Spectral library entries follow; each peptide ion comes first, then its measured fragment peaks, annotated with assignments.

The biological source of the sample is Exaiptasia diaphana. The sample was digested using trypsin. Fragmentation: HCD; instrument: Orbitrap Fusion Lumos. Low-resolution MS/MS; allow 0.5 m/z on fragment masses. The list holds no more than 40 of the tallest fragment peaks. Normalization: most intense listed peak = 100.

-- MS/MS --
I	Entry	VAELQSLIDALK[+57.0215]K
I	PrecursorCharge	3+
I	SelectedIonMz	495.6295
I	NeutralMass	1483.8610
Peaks
120.08/84.6,
129.09/74.9 "y(1)-H2O",
130.06/28.0,
136.05/32.9,
143.10/82.9 "a(2)",
147.08/38.6 "y(1)",
171.11/66.7 "b(2)",
199.13/28.2,
200.12/79.7,
201.03/57.3,
242.06/35.7,
268.09/32.1,
300.09/33.5 "b(3)",
313.19/38.8,
332.17/36.1 "y(2)",
382.16/27.9,
383.12/35.1,
441.27/27.6,
468.21/28.4,
472.84/34.8 "y(8)++",
477.18/58.9,
478.14/66.8,
486.42/30.2,
490.28/31.1,
516.19/33.6 "y(4)",
528.09/58.1,
528.92/27.6,
536.31/32.9,
537.22/46.7 "y(9)++",
593.39/40.6 "y(10)++",
631.27/51.7 "y(5)",
632.31/30.9,
649.06/44.2,
650.24/100.0,
651.22/30.8,
665.28/41.6,
693.49/50.6 "y(12)++",
744.37/61.9 "y(6)",
944.52/61.9 "y(8)",
945.48/34.1 "y(8) isotope"
Reliability: 85%
Alternatives: VAELQSLID[+57.0215]ALKK (5%)

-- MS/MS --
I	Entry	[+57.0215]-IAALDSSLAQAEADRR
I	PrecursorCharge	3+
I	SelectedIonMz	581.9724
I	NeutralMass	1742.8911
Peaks
120.07/4.4,
129.07/8.1,
136.04/4.8,
143.06/48.9 "a(1)",
144.11/4.6,
175.03/6.3 "y(1)",
185.10/3.4,
187.11/3.7,
197.12/3.7,
200.11/4.3,
214.11/21.5 "a(2)",
215.13/4.3,
242.05/15.1 "b(2)",
243.04/3.5,
244.05/4.7,
300.10/4.1,
313.12/6.8,
331.20/9.2 "y(2)",
503.21/8.1,
504.27/3.5,
558.66/4.9 "y(10)++",
564.17/3.5,
572.48/4.5,
574.18/9.3,
575.21/3.9,
602.43/26.6 "y(11)++",
612.57/3.7,
645.27/5.7,
659.91/20.0 "y(12)++",
660.80/4.9,
716.52/27.2 "y(13)++",
717.34/3.9,
743.44/3.4,
751.99/100.0 "y(14)++",
752.94/18.6,
787.57/65.4 "y(15)++",
788.39/10.9,
793.57/5.3,
817.23/5.8,
828.32/4.0
Reliability: 85%